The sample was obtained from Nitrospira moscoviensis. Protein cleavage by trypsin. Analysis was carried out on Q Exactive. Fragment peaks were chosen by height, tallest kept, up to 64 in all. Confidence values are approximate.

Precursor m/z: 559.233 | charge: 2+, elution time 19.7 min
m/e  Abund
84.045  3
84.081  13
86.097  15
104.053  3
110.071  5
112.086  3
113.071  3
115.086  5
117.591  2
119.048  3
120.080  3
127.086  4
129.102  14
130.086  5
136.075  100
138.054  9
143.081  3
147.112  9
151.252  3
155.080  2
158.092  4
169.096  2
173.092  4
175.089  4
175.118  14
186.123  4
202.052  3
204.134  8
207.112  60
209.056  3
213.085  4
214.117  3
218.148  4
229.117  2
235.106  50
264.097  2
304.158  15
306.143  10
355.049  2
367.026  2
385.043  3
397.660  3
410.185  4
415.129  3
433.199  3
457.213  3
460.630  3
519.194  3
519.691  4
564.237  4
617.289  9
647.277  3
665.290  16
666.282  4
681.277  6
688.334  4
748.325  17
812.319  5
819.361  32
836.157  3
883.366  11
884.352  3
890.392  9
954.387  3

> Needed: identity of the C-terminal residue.
Arginine (R)

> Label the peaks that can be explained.
* 175.118 = y(1) +R
* 304.158 = y(2) +E
* 433.199 = y(3) +E
* 564.237 = y(4) +M
* 665.290 = y(5) +T
* 812.319 = y(6) +M(+15.99)
* 883.366 = y(7) +A
* 954.387 = y(8) +A
* 235.106 = b(2) +YA
* 306.143 = b(3) +A
* 158.092 = y(1)-NH3
* 647.277 = y(5)-H2O
* 748.325 = y(6)-CH4SO
* 397.660 = y(6)-H2O++
* 819.361 = y(7)-CH4SO
* 890.392 = y(8)-CH4SO
* 207.112 = a(2)
* 115.086 = internal-AA-CO
* 143.081 = internal-AA
* 84.045 = immonium E-H2O
* 104.053 = immonium M
* 112.086 = immonium R-NH3
* 136.075 = immonium Y

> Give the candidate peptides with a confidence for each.
1. YAAM(+15.99)TMEER 99%

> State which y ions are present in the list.
y1, y2, y3, y4, y5, y6, y7 and y8.

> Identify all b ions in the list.
b2 and b3.

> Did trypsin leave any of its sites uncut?
Missed cleavages: none.

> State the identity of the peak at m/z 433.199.
The peak at m/z 433.199 belongs to y(3), i.e. the last 3 residues (EER), charge 1+.